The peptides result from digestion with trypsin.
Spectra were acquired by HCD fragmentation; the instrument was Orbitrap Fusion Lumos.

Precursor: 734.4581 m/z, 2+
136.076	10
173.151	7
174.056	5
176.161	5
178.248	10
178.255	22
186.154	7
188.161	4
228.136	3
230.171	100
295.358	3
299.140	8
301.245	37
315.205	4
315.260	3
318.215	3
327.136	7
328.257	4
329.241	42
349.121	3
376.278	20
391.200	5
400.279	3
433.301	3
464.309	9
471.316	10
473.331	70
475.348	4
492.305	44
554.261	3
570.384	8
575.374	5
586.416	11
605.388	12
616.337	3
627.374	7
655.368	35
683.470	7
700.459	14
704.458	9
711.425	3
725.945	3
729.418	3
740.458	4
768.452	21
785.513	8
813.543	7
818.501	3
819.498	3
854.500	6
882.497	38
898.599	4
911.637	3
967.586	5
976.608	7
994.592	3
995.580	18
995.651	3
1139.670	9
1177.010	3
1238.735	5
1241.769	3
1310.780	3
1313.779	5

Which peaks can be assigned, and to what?
- 136.076: immonium Y
- 228.136: int. LN
- 230.171: cleaved tag
- 299.140: int. YY-CO
- 301.245: a1
- 327.136: int. YY
- 329.241: b1
- 376.278: y1
- 391.200: int. YLN
- 464.309: a2
- 473.331: y2
- 492.305: b2
- 554.261: int. YYLN
- 586.416: y3
- 627.374: a3
- 655.368: b3
- 700.459: y4
- 725.945: precursor-NH3²⁺
- 740.458: a4
- 768.452: b4
- 813.543: y5
- 854.500: a5
- 882.497: b5
- 967.586: a6
- 976.608: y6
- 995.580: b6
- 1139.670: y7

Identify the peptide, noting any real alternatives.
(+229.16)-VYYLNLPK(+229.16)
Certainty: 99%

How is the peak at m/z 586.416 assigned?
At m/z 586.416: y3, corresponding to the last 3 residues (LPK), charge 1+.

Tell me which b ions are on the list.
b1, b2, b3, b4, b5 and b6.

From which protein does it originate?
Pyrogallol hydroxytransferase (Dhaf_0536, B8FUV7), residues 177 to 184 (not unique: other genes encoding it, 1).